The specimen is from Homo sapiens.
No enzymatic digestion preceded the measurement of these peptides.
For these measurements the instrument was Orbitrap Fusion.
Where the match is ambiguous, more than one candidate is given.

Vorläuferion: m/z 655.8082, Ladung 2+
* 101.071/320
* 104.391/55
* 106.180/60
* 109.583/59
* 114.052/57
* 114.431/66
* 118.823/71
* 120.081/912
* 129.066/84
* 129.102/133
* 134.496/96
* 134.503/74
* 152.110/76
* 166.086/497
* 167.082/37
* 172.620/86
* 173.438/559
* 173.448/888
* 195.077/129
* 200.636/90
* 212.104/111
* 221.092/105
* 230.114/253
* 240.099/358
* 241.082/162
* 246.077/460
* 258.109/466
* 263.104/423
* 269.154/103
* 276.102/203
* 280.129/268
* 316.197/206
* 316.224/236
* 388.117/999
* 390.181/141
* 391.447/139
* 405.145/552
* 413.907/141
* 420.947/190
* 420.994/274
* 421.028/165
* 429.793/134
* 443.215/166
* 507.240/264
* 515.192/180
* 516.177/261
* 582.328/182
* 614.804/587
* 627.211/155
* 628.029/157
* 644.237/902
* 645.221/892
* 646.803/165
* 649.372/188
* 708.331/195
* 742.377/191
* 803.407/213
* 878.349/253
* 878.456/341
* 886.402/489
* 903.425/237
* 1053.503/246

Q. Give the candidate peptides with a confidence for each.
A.
1) QEM[Oxidation]QEKLQNF | 99%

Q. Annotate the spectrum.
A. 101.071 a1, 120.081 imm F, 166.086 y1, 230.114 a2, 240.099 b2-18, 241.082 b2-17, 258.109 b2, 263.104 y2-17, 276.102 int(M[Oxidation]Q), 280.129 y2, 388.117 b3-17, 405.145 b3, 443.215 b7-18(2+), 507.240 b8-18(2+), 515.192 b4-18, 516.177 b4-17, 644.237 b5-18, 645.221 b5-17, 646.803 parent-18(2+), 649.372 y5, 886.402 b7-17, 903.425 b7, 1053.503 y8

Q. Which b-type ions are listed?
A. b2, b3 and b7.

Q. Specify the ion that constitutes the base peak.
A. The identity of the m/z 388.117 peak is b3-17: the first 3 residues (QEM), charge 1+ after loss of ammonia.